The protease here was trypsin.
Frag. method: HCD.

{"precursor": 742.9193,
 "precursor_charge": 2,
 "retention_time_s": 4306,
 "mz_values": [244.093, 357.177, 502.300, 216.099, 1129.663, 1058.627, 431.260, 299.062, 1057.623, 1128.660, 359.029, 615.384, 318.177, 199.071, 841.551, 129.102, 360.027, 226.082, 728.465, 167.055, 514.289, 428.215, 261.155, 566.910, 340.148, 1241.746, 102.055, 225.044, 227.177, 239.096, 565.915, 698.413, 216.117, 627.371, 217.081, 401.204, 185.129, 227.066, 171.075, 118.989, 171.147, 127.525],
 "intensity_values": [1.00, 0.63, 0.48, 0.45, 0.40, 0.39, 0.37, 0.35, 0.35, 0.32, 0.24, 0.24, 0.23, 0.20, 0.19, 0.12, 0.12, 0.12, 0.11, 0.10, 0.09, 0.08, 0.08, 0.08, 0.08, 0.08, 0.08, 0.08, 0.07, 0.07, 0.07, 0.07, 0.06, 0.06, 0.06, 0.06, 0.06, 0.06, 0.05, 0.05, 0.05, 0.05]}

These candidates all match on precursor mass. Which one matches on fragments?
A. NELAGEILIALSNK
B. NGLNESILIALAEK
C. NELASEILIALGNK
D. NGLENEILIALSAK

Answer C: NELASEILIALGNK. Matched b and y ions by option: 7 for A, 0 for B, 13 for C and 0 for D.

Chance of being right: 99%
Peak assignments: 261.155 y2, 318.177 y3, 431.260 y4, 502.300 y5, 615.384 y6, 728.465 y7, 841.551 y8, 1057.623 y10, 1128.660 y11, 1241.746 y12, 244.093 b2, 357.177 b3, 428.215 b4, 129.102 y1-H2O, 226.082 b2-H2O, 227.066 b2-NH3, 340.148 b3-NH3, 216.099 a2, 185.129 int. LA, 199.071 int. SE-H2O, 217.081 int. SE, 227.177 int. IL, 401.204 int. ELAS, 102.055 immonium E, 1058.627 y10 isotope, 1129.663 y11 isotope